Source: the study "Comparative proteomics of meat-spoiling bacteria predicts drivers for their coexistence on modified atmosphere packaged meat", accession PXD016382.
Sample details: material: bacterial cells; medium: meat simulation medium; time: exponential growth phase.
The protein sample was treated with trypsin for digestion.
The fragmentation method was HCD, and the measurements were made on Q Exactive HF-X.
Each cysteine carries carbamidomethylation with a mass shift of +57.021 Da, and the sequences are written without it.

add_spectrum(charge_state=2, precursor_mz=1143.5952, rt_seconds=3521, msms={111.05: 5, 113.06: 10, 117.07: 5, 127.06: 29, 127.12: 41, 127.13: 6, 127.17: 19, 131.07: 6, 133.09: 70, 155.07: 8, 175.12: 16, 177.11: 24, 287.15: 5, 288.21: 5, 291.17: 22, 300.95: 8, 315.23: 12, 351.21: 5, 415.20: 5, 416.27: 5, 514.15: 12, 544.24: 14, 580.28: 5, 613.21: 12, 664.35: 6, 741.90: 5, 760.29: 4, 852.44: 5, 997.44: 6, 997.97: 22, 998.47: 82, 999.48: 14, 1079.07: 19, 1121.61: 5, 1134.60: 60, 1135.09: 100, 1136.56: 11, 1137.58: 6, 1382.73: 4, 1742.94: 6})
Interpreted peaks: 175.12 = y1 +R, 288.21 = y2 +L, 416.27 = y3 +Q, 1742.94 = y14, 1079.07 = y17 2+ +REE, 415.20 = b3 +ERE, 544.24 = b4 +E, 1134.60 = parent-H2O 2+, 1135.09 = parent-NH3 2+
Top hit: EREEGQIFNYYQSLIQLR
P(correct): 60%
Could also be: something else, probability 40%